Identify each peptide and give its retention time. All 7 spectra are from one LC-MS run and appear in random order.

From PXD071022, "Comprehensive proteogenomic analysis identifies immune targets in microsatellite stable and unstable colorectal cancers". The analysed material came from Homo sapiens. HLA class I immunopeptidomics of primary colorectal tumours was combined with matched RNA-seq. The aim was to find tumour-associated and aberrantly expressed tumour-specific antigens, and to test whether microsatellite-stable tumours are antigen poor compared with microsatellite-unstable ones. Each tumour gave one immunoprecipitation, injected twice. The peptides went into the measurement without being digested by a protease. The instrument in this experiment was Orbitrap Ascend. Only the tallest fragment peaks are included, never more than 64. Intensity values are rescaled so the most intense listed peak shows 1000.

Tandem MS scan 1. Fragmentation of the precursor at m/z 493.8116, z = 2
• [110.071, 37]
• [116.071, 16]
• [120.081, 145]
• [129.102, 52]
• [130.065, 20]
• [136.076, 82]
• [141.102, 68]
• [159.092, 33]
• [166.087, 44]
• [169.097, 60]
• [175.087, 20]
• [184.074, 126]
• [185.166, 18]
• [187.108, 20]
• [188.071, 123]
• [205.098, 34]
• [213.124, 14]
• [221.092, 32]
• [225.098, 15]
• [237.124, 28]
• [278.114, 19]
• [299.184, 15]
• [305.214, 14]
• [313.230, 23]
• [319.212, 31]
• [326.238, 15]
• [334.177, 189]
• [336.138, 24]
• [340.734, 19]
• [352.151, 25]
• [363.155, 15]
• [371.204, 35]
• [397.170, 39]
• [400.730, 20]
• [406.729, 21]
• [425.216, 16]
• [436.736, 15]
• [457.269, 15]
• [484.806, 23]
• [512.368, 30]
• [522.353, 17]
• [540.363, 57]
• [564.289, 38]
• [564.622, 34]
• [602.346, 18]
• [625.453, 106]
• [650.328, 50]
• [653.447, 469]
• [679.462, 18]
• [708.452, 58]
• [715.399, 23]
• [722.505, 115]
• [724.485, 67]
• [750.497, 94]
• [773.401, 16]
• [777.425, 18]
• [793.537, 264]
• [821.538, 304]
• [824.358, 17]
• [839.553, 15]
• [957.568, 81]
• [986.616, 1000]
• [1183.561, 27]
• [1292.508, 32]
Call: AARKLLPAF, probability 99%
Peak identities: 166.09 (y1), 237.12 (y2), 334.18 (y3), 299.18 (b3), 540.36 (b5), 653.45 (b6), 750.50 (b7), 821.54 (b8), 522.35 (b5-H2O), 512.37 (a5), 625.45 (a6), 722.51 (a7), 793.54 (a8), 484.81 (precursor-H2O++), 986.62 (precursor), 120.08 (imm. F)
RT (min): 68.4

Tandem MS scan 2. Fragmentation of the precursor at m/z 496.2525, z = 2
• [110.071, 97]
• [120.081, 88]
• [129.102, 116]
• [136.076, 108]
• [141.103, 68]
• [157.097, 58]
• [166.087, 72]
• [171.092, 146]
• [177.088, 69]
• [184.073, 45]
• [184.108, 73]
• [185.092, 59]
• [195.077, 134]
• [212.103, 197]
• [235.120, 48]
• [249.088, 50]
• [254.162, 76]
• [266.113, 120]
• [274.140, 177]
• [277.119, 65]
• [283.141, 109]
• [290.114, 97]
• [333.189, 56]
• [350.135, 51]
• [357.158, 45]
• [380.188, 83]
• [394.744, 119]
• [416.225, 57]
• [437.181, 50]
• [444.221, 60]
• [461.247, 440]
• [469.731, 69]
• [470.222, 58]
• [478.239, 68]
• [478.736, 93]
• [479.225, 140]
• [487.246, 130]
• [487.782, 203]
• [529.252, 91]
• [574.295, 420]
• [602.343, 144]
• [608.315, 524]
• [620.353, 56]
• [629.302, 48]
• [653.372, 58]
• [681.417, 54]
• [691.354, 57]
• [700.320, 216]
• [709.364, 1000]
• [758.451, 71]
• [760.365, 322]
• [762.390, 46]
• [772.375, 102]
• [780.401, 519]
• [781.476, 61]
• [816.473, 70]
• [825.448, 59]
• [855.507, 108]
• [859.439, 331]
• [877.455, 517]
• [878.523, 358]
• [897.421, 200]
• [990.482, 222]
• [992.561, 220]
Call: NPATFQRSA, probability 99%
Peak identities: 177.09 (y2), 333.19 (y3), 461.25 (y4), 608.32 (y5), 709.36 (y6), 780.40 (y7), 877.46 (y8), 212.10 (b2), 283.14 (b3), 444.22 (y4-NH3), 691.35 (y6-H2O), 762.39 (y7-H2O), 859.44 (y8-H2O), 195.08 (b2-NH3), 266.11 (b3-NH3), 184.11 (a2), 487.25 (precursor-H2O++), 120.08 (imm. F)
RT (min): 26.8

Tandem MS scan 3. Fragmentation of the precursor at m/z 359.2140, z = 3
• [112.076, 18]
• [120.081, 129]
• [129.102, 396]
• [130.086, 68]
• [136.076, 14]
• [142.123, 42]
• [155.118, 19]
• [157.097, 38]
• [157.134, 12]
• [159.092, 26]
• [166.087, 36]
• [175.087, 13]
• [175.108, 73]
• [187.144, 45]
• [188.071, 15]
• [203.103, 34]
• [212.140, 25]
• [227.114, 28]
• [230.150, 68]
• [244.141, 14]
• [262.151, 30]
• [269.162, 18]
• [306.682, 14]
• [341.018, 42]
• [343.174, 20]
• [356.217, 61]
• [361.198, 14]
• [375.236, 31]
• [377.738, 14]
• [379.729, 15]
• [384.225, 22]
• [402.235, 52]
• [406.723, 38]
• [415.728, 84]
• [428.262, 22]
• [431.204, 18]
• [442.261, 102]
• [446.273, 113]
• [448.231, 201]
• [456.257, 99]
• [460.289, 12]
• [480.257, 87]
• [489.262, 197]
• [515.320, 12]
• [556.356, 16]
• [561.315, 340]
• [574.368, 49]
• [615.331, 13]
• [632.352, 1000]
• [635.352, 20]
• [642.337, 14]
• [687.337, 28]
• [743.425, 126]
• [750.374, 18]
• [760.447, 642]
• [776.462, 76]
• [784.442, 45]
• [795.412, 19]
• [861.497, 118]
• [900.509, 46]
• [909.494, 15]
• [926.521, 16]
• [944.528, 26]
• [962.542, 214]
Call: ITTKAISRW, probability 99%
Peak identities: 361.20 (y2), 448.23 (y3), 561.32 (y4), 632.35 (y5), 760.45 (y6), 861.50 (y7), 962.54 (y8), 515.32 (b5), 431.20 (y3-NH3), 615.33 (y5-NH3), 743.43 (y6-NH3), 944.53 (y8-H2O), 187.14 (a2), 175.11 (TT-CO internal), 203.10 (TT internal), 212.14 (TK-H2O internal), 230.15 (TK internal), 244.14 (SR internal), 402.24 (TTKA internal), 428.26 (AISR internal), 159.09 (imm. W)
RT (min): 50.5

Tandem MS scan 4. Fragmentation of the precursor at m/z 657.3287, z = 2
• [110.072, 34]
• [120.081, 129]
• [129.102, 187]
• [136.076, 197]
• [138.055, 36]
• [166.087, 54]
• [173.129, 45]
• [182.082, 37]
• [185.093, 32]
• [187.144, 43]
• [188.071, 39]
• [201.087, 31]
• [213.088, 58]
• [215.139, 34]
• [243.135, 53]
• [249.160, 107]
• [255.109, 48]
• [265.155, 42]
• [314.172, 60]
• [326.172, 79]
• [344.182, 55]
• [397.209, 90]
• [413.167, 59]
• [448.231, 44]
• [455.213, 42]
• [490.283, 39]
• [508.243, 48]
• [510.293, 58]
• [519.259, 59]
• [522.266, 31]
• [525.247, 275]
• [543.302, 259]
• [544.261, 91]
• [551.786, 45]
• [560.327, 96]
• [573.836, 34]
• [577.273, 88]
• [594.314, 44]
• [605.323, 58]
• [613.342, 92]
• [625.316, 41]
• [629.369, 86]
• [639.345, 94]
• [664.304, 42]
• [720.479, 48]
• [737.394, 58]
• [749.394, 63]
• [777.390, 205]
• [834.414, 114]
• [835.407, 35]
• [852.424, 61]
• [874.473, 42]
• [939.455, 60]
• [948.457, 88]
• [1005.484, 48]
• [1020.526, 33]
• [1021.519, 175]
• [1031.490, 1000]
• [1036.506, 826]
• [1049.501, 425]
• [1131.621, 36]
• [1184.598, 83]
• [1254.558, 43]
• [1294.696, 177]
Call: RYQESLGNTVF, probability 99%
Peak identities: 166.09 (y1), 265.16 (y2), 448.23 (b3), 577.27 (b4), 664.30 (b5), 777.39 (b6), 834.41 (b7), 948.46 (b8), 1049.50 (b9), 519.26 (y5-H2O), 1031.49 (b9-H2O), 749.39 (a6), 120.08 (imm. F), 136.08 (imm. Y)
RT (min): 72.2

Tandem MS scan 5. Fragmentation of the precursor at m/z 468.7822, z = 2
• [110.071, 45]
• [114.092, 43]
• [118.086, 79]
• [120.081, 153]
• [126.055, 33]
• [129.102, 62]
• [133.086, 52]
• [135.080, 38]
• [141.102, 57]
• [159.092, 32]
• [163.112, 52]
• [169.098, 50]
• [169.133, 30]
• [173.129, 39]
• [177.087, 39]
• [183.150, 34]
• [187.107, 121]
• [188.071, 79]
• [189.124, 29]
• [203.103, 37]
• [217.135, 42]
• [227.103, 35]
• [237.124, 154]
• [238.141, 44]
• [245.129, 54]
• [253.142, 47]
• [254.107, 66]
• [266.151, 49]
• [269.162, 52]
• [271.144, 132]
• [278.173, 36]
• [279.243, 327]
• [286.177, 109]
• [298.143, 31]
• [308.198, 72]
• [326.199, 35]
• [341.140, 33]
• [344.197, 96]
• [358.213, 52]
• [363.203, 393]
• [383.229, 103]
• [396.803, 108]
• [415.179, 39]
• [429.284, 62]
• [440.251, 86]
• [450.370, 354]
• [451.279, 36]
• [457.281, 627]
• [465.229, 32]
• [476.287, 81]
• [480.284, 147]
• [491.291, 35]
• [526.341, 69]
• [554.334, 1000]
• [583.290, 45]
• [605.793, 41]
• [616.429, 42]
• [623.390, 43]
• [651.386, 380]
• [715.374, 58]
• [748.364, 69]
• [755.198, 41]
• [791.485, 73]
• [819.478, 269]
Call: LPFVPPPAV, probability 98%
Peak identities: 118.09 (y1), 189.12 (y2), 286.18 (y3), 383.23 (y4), 480.28 (y5), 358.21 (b3), 457.28 (b4), 554.33 (b5), 651.39 (b6), 819.48 (b8), 183.15 (a2), 429.28 (a4), 526.34 (a5), 623.39 (a6), 791.49 (a8), 141.10 (PA-CO internal), 169.10 (PA internal), 217.14 (PF-CO internal), 245.13 (PF internal), 266.15 (PPA internal), 344.20 (PFV internal), 363.20 (PPPA internal), 120.08 (imm. F)
RT (min): 95.5

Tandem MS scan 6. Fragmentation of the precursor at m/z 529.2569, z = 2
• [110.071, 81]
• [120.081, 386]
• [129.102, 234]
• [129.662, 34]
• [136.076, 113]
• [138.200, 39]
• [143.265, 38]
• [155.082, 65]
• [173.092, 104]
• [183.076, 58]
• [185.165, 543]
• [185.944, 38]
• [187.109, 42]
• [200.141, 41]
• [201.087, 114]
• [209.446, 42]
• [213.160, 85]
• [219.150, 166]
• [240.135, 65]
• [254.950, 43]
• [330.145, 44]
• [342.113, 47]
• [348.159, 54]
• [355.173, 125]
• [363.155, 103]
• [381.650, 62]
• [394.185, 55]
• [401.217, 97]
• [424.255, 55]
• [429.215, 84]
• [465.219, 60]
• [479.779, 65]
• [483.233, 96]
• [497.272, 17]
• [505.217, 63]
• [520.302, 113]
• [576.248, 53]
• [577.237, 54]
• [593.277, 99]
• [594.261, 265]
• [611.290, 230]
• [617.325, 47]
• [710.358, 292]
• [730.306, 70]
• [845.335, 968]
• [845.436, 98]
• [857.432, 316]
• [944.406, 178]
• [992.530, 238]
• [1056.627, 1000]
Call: EAFVQQHQA, probability 99%
Peak identities: 355.17 (y3), 483.23 (y4), 611.29 (y5), 710.36 (y6), 857.43 (y7), 429.22 (y7++), 201.09 (b2), 348.16 (b3), 465.22 (y4-H2O), 594.26 (y5-NH3), 183.08 (b2-H2O), 330.15 (b3-H2O), 173.09 (a2), 394.19 (QQH internal), 110.07 (imm. H), 120.08 (imm. F)
RT (min): 29.4

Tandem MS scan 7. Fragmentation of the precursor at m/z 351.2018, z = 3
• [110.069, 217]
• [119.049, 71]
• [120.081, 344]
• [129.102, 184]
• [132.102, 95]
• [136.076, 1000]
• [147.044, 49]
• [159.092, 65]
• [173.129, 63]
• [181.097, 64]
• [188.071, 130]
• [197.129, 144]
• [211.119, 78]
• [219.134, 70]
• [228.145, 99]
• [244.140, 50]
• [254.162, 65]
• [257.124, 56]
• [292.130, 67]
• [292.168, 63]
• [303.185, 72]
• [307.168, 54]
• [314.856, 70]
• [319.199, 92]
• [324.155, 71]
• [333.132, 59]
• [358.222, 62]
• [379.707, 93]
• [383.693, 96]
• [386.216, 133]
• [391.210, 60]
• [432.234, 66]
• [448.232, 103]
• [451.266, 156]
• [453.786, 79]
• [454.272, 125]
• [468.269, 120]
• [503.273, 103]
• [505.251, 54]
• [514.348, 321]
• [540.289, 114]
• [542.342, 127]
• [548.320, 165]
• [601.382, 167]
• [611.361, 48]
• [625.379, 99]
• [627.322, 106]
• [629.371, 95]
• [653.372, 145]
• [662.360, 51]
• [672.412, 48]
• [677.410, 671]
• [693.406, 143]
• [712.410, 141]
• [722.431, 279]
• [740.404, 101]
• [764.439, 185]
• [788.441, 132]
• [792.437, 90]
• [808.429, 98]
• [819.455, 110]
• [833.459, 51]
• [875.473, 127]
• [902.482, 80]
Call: RSKGIYQSL, probability 95%
Peak identities: 132.10 (y1), 219.13 (y2), 244.14 (b2), 542.34 (b5), 833.46 (b7), 902.48 (b8-H2O), 514.35 (a5), 136.08 (imm. Y)
RT (min): 42.9